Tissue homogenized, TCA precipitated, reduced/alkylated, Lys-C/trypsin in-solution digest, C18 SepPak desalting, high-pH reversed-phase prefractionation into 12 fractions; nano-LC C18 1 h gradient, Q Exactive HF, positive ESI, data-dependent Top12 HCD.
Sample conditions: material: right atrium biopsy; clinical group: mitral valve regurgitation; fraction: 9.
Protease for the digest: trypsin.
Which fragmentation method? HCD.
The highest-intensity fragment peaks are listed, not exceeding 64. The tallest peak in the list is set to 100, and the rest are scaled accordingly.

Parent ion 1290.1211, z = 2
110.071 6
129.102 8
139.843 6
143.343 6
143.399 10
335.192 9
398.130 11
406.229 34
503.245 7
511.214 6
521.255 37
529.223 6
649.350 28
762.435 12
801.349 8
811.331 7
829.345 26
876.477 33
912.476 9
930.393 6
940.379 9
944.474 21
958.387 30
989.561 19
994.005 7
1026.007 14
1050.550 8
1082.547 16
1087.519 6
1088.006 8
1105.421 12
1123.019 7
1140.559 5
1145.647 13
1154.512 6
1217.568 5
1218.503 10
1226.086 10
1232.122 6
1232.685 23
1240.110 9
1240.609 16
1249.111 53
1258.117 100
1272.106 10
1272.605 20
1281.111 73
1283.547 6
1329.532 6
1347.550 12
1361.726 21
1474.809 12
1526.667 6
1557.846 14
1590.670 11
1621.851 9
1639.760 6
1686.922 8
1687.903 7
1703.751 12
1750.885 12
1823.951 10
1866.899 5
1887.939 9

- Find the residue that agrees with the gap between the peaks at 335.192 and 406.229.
  The residue matching the gap of 71.037 is alanine (A), residue mass 71.037.

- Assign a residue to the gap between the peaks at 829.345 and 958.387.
  The interval measures 129.042 and matches glutamate (E), residue mass 129.043.

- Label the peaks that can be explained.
  precursor-CH4SO++ (1258.117), precursor-H2O++ (1281.111), y5 (521.255), y4 (406.229), y8 (876.477), b8 (958.387), y6 (649.350), b7 (829.345), y12 (1232.685), y13 (1361.726), y17++ (944.474), y9 (989.561), y19++ (1082.547), y18++ (1026.007), y15-CH4SO (1557.846), y11 (1145.647), y7 (762.435), b9 (1105.421), y16 (1750.885), y14 (1474.809), b11 (1347.550), b15 (1703.751), b4-H2O (398.130), b14 (1590.670), b10 (1218.503), y17-CH4SO (1823.951), y15 (1621.851), y3 (335.192), b8-H2O (940.379), y17 (1887.939), y17-CH4SO++ (912.476), y19-CH4SO++ (1050.550), a7 (801.349), y1-H2O (129.102), y18-CH4SO++ (994.005), b20++ (1123.019), y5-H2O (503.245), b7-H2O (811.331), b10-CH4SO (1154.512), b11-CH4SO (1283.547), b11-H2O (1329.532), b15-CH4SO (1639.760), a8 (930.393), b14-CH4SO (1526.667), b5-H2O (511.214), b5 (529.223), imm. H (110.071)

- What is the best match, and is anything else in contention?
  EGNDLYHEM[+15.9949]IESGVINLKDATSK 0.99

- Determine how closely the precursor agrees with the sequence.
  Computed m/z 1290.1183, giving +2.2 ppm error.

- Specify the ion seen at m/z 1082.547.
  m/z 1082.547 is assigned as y19++, that is, the last 19 residues (LYHEMIESGVINLKDATSK), charge 2+.

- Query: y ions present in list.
  y3, y4, y5, y6, y7, y8, y9, y11, y12, y13, y14, y15, y16, y17, y18 and y19.

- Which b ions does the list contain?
  b5, b7, b8, b9, b10, b11, b14, b15 and b20.